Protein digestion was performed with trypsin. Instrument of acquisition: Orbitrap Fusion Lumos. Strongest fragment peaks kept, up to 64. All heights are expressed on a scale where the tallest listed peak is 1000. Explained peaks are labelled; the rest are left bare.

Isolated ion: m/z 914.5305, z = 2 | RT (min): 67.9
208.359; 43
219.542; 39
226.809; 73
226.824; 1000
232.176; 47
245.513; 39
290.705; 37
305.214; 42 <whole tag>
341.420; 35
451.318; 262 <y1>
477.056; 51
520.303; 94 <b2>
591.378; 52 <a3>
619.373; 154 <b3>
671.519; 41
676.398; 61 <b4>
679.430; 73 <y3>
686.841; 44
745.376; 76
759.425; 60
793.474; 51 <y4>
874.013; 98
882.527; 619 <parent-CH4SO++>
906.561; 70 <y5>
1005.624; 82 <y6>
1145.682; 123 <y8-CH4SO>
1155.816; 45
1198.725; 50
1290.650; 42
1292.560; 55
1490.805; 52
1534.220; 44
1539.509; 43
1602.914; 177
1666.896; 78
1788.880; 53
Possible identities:
* [+304.2071]-SQVGM[+15.9949]VLNLDK[+304.2071]	99%
Modified residues: a TMTpro tag on the N-terminus, oxidation on M5 and a TMTpro tag on K11
Elemental formula: C67[13C]14H140N16[15N]4O24S
Calculated mass: 1827.0421 Da
Precursor error: +2.4 ppm
Share of listed intensity explained: 42%
Backbone bonds with an ion: 8 of 10
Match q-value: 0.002